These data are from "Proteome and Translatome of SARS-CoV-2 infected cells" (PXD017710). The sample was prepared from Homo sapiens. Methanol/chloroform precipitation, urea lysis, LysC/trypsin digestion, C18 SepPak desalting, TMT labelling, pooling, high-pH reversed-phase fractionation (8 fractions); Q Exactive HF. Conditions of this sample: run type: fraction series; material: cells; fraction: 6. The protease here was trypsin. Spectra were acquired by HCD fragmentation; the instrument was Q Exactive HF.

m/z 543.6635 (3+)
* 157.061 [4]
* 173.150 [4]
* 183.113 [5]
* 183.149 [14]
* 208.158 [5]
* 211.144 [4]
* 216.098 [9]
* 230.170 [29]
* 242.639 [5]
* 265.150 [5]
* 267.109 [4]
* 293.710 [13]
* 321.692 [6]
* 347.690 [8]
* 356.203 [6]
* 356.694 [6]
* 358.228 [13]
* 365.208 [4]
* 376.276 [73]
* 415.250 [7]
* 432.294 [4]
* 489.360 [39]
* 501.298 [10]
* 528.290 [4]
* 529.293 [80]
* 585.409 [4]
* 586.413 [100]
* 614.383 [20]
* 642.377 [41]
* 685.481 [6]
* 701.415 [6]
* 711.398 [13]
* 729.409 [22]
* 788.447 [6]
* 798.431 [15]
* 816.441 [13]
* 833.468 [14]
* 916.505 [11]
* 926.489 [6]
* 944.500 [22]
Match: [TMT6plex]-QGNLSSQVPLK[TMT6plex] [firm]
Modified residues: a TMT 6/10/11-plex tag on the N-terminus and a TMT 6/10/11-plex tag on K11; Backbone bonds with an ion: 10 of 10; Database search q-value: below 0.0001; Source protein: DNA-dependent protein kinase catalytic subunit (PRKDC, P78527); Species: Homo sapiens; Residues the ladder does not order: none
Matched peaks:
| m/z | ion |
|---|---|
| 376.276 | y1+ |
| 489.360 | y2+ |
| 586.413 | y3+ |
| 293.710 | y3++ |
| 685.481 | y4+ |
| 358.228 | b1+ |
| 415.250 | b2+ |
| 529.293 | b3+ |
| 642.377 | b4+ |
| 729.409 | b5+ |
| 816.441 | b6+ |
| 944.500 | b7+ |
| 711.398 | b5-H2O+ |
| 798.431 | b6-H2O+ |
| 926.489 | b7-H2O+ |
| 501.298 | a3+ |
| 614.383 | a4+ |
| 701.415 | a5+ |
| 788.447 | a6+ |
| 916.505 | a7+ |
| 183.149 | int(PL-CO) |
| 211.144 | int(PL) |
| 216.098 | int(SQ) |
| 230.170 | cleaved tag |